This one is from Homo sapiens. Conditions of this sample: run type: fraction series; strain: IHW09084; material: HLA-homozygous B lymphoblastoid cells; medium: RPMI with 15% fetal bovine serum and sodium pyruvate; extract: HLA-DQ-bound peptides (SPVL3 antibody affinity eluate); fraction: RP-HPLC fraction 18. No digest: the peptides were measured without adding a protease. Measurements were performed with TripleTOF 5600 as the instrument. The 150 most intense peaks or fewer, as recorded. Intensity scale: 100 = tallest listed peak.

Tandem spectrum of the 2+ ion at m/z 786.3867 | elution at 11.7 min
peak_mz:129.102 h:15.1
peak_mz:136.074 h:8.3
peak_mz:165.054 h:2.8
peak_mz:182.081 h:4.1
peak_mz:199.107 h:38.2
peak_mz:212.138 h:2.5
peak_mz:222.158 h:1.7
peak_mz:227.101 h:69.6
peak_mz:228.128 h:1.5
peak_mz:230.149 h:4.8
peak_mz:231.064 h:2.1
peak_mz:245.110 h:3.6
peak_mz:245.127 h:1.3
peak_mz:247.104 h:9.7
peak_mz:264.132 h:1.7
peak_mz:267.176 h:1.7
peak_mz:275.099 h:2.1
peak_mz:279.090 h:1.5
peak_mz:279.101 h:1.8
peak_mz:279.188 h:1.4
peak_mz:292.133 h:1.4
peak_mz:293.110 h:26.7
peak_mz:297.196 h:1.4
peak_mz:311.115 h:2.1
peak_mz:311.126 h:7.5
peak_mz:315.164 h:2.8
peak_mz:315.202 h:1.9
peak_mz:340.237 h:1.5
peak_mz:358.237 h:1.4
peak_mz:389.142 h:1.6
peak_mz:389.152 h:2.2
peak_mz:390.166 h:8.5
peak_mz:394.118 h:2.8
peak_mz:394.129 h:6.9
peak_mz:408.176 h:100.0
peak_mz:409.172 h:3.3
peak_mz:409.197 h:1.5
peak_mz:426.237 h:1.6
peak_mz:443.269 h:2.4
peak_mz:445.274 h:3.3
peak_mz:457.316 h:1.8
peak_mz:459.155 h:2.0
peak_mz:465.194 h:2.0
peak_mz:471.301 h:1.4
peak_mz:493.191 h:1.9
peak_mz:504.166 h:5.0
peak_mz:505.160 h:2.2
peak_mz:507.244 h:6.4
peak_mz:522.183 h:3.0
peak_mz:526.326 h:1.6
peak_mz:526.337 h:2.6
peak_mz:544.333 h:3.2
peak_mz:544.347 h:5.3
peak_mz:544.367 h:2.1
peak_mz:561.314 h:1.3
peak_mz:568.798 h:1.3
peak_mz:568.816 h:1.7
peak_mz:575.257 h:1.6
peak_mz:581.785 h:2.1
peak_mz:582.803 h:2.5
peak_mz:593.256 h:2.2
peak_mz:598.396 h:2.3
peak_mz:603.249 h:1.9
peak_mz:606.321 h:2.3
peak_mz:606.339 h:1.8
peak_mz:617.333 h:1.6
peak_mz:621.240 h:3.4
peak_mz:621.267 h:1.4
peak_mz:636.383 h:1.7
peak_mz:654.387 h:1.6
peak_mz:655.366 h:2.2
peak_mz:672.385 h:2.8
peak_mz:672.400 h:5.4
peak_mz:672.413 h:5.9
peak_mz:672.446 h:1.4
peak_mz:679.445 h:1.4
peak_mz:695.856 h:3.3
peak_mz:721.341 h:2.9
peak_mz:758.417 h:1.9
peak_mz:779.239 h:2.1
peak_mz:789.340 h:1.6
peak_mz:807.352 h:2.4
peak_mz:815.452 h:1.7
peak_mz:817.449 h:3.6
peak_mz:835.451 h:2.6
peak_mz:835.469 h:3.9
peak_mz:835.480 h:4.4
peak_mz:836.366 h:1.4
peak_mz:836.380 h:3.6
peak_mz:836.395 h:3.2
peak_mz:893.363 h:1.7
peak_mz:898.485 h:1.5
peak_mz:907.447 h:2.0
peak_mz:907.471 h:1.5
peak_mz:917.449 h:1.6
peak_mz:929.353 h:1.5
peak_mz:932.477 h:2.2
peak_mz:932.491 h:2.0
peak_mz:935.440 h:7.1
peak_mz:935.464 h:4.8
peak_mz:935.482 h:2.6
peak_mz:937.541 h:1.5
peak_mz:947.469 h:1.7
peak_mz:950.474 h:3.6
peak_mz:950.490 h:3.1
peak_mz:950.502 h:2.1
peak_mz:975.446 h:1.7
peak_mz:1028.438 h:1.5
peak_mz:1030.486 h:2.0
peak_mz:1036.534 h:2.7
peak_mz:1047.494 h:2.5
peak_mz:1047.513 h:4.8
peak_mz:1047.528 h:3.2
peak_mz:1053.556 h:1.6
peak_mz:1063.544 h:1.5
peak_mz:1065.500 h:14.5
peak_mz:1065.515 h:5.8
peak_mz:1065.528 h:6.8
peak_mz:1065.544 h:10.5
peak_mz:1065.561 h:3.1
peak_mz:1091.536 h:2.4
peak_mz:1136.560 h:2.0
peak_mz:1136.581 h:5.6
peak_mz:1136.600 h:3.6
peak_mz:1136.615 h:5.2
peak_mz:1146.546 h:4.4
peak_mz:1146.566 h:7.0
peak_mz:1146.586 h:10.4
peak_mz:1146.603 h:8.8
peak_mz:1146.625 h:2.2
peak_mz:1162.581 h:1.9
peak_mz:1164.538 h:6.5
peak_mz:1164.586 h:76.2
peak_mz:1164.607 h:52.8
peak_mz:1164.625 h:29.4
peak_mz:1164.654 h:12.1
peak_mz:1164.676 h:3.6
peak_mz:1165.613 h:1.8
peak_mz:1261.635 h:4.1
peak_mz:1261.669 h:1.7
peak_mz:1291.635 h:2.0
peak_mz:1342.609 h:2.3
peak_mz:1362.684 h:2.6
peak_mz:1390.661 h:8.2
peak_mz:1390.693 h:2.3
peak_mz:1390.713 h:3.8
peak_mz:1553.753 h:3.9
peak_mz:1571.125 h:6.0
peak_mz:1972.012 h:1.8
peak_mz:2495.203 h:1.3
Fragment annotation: 136.074 -> imm(Y), 182.081 -> y1, 212.138 -> b2-H2O, 230.149 -> b2, 293.110 -> y2-H2O, 311.126 -> y2, 315.164 -> int(SVQ), 315.202 -> int(KSV), 340.237 -> b3-H2O, 390.166 -> y3-H2O, 408.176 -> y3, 445.274 -> b4, 493.191 -> int(YDDV), 507.244 -> y4, 522.183 -> int(QYDD), 526.337 -> b5-H2O, 544.347 -> b5, 582.803 -> b10++, 654.387 -> b6-H2O, 655.366 -> b6-NH3, 672.400 -> b6, 695.856 -> b12++, 817.449 -> b7-H2O, 835.469 -> b7, 932.477 -> b8-H2O, 950.490 -> b8, 1028.438 -> y8, 1047.513 -> b9-H2O, 1065.515 -> b9, 1136.600 -> a10, 1146.586 -> b10-H2O, 1164.586 -> b10, 1261.635 -> b11, 1342.609 -> y11, 1362.684 -> a12, 1390.693 -> b12
Possible peptides:
1. TKKSVQYDDVPEY (99%)
Formula: C70H106N16O25
Intensity explained: 38%
From protein: CD166 antigen (ALCAM, Q13740)
Position in protein: 74-86
Taxon: Homo sapiens